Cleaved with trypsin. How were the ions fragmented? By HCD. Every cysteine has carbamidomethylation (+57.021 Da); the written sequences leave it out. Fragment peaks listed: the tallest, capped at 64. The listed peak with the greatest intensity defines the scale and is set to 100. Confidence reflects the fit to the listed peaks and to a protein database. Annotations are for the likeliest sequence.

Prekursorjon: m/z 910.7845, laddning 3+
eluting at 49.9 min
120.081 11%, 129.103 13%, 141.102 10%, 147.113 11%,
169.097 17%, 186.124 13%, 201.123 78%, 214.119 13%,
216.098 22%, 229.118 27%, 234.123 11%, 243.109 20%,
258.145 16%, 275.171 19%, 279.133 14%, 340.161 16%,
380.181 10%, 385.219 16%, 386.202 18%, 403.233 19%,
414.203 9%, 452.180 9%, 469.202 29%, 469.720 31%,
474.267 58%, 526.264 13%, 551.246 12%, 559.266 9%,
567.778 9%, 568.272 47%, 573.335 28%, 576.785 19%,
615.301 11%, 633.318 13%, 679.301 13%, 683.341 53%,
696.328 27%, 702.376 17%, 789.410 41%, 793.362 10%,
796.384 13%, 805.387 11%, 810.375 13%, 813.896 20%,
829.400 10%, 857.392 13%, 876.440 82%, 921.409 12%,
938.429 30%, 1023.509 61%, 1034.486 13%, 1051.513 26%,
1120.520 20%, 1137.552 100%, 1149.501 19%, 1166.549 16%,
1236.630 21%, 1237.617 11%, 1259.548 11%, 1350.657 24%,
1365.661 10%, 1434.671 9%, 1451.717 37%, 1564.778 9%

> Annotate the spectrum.
147.113 = y1, 275.171 = y2, 403.233 = y3, 474.267 = y4, 573.335 = y5, 702.376 = y6, 789.410 = y7, 876.440 = y8, 1023.509 = y9, 1137.552 = y10, 1236.630 = y11, 1350.657 = y12, 1451.717 = y13, 229.118 = b2, 568.272 = b6, 796.384 = b8, 1166.549 = b11, 129.103 = y1-H2O, 258.145 = y2-NH3, 385.219 = y3-H2O, 386.202 = y3-NH3, 1120.520 = y10-NH3, 551.246 = b6-NH3, 679.301 = b7-H2O, 201.123 = a2, 1365.661 = prec^2+, 141.102 = internal-PA-CO, 169.097 = internal-PA, 186.124 = internal-NV-CO, 214.119 = internal-NV, 216.098 = internal-TN, 243.109 = internal-QN, 340.161 = internal-PAGN, 469.202 = internal-PAGNE, 120.081 = immonium F

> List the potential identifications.
DIPAGNEVQNQITNVNFSSEVAQQK
Match probability: 99%